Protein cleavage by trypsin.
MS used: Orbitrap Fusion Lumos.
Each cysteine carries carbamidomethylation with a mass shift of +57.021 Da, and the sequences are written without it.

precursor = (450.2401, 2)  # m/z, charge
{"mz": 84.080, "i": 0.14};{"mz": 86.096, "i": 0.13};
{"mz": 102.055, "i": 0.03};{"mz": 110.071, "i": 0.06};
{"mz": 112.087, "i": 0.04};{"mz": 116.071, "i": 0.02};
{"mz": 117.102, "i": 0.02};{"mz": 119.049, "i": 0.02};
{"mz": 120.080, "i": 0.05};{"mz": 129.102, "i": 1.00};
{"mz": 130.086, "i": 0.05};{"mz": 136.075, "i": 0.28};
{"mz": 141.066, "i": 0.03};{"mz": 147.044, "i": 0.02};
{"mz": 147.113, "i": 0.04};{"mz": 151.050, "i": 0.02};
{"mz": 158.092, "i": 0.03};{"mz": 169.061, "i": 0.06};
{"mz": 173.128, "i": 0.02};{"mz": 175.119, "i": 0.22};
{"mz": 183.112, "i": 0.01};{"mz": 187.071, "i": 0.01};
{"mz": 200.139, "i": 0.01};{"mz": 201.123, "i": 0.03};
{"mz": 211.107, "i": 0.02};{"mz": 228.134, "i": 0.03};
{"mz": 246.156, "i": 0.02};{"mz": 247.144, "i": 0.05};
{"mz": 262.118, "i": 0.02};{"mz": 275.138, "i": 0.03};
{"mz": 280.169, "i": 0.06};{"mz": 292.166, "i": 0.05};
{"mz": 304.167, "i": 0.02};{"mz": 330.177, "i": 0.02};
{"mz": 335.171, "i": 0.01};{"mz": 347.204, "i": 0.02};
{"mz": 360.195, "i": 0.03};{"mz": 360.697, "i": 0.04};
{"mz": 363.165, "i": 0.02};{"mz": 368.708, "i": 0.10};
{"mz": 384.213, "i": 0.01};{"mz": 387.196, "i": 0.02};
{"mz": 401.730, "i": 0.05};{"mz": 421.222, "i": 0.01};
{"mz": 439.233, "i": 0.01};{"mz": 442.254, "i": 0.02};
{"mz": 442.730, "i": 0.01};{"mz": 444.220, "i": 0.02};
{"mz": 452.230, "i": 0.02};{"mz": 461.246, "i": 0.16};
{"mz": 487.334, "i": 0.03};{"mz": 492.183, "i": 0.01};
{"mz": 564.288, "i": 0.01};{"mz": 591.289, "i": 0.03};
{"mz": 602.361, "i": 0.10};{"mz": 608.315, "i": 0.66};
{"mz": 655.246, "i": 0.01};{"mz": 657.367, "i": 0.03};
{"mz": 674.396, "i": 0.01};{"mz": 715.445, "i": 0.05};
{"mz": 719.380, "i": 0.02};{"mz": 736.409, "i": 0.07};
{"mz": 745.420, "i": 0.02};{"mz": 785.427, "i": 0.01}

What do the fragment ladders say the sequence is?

The uncharged mass of the precursor at m/z 450.2401 (2+) is 898.466 Da.

y series, read from the C-terminus, starting from water plus a proton (19.018):
y1 175.119: +156.101 = R
y2 246.156: +71.037 = A
y3 347.204: +101.048 = T
y4 461.246: +114.042 = N
y5 608.315: +147.069 = F
y6 736.409: +128.094 = K
The last y ion falls 163.06 short of MH+, which corresponds to Y

b-ion series, N-terminus onward, starting at 1.007 (a proton):
b2 292.166: +291.159 = maybe K + Y; order not shown
b3 439.233: +147.067 = F

The peptide matched here is YKFNTAR; its mass is calculated as 898.466 Da.

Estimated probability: 0.99
What each peak is:
y_1 175.12
y_2 246.16
y_3 347.20
y_4 461.25
y_5 608.32
y_6 736.41
y_6(2+) 368.71
b_2 292.17
b_3 439.23
y_1-17 158.09
y_3-17 330.18
y_4-17 444.22
y_5-17 591.29
y_6-17 719.38
y_6-17(2+) 360.20
b_2-17 275.14
b_3-18 421.22
FN internal 262.12
FNT internal 363.17
imm K-17 84.08
imm R-17 112.09
imm F 120.08
imm Y 136.08